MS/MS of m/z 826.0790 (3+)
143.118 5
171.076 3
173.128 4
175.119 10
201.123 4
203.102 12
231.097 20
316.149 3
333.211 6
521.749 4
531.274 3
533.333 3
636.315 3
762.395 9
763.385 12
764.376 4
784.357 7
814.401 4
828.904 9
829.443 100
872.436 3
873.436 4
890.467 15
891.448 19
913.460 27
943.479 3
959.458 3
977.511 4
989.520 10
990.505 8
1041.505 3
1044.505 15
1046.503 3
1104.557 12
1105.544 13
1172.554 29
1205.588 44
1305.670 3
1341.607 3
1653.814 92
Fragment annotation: none made
Sequence: no peptide assigned
Neutral mass: 2475.215 Da

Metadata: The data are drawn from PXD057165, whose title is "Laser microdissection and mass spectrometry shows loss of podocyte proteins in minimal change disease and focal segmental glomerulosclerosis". The biological material was derived from Homo sapiens. The sample: material: kidney glomeruli (laser-microdissected, FFPE biopsy); clinical group: primary focal segmental glomerulosclerosis. Digestion of the proteins employed trypsin. Acquired on Q Exactive.